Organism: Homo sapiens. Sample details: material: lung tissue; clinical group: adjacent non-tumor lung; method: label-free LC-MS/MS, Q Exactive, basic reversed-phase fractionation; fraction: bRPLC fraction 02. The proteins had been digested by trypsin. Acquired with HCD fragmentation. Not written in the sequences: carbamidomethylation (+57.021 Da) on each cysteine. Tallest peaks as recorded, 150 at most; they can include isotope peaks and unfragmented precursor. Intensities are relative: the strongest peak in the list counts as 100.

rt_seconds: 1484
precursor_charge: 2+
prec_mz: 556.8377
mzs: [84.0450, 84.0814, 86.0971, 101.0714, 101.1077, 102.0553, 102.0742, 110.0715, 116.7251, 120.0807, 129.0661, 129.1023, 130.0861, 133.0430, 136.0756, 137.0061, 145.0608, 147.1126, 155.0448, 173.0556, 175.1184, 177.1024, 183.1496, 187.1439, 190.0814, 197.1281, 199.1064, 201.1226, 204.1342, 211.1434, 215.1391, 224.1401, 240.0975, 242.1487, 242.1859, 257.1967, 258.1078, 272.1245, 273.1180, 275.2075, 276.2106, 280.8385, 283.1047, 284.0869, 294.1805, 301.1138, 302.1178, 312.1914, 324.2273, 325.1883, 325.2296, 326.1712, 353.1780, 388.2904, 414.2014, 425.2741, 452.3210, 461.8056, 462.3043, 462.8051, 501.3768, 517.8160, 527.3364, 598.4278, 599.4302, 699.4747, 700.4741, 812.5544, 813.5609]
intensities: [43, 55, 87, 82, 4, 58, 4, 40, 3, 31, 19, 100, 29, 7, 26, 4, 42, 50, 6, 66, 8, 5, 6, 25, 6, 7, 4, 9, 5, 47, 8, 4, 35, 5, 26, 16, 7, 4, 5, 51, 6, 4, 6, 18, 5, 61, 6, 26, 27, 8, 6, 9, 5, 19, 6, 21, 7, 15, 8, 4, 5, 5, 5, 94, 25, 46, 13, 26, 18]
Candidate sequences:
#1 [Carbamyl]-EQLTPLIKK: 99%
Mods: carbamylation on the N-terminus
Formula: C50H89N13O15
Precursor mass error: +0.7 ppm
Intensity explained: 84%
Cleavages seen: 8 of 8
Observed mass: 1111.661 Da
Order not fixed by the main ion series: none
Ions assigned: 84.05 [imm. E-H2O]; 84.08 [imm. K-NH3]; 86.10 [imm. L/I]; 101.07 [imm. Q]; 101.11 [imm. K]; 102.06 [imm. E]; 102.07 [imm. Q+i]; 129.10 [y1-H2O]; 130.09 [y1-NH3]; 145.06 [a1]; 147.11 [y1]; 173.06 [b1]; 183.15 [internal PL-CO]; 187.14 [internal LT-CO]; 197.13 [internal LT-H2O]; 199.11 [internal TP]; 211.14 [internal PL]; 215.14 [internal LT]; 242.15 [internal QL]; 242.19 [internal IK]; 257.20 [y2-H2O]; 273.12 [a2]; 275.21 [y2]; 276.21 [y2+i]; 283.10 [b2-H2O]; 284.09 [b2-NH3]; 294.18 [internal LTP-H2O]; 301.11 [b2]; 302.12 [b2+i]; 312.19 [internal LTP]; 324.23 [internal PLI]; 325.23 [internal PLI+i]; 388.29 [y3]; 414.20 [b3]; 425.27 [internal LTPL]; 452.32 [internal PLIK]; 461.81 [y8-H2O²⁺]; 462.30 [y8-H2O²⁺+i]; 462.81 [y8-H2O²⁺+2i]; 501.38 [y4]; 598.43 [y5]; 599.43 [y5+i]; 699.47 [y6]; 700.47 [y6+i]; 812.55 [y7]; 813.56 [y7+i]